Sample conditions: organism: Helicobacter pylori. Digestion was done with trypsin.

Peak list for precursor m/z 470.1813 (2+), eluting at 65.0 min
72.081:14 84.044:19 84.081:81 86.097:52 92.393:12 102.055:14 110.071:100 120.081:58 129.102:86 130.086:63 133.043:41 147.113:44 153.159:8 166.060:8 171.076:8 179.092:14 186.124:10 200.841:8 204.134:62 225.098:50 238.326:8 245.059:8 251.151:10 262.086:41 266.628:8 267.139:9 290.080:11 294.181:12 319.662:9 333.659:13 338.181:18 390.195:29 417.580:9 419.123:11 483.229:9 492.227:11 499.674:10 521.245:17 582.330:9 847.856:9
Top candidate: C[Carbamidomethyl]EEMGEGK
Match probability: 0.95
Chemical formula: C35H58N10O16S2
Calculated mass: 938.3474 Da
Species: Helicobacter pylori
Observed mass: 938.348 Da
Order taken from the database: C1-E2, G5-E6
Peak identities:
E-H2O immonium	84.04
K-NH3 immonium	84.08
E immonium	102.06
y1-H2O	129.10
y1-NH3	130.09
a1	133.04
y1	147.11
y2-H2O	186.12
y2	204.13
a2	262.09
b2	290.08
y4	390.20
b3	419.12
y5	521.25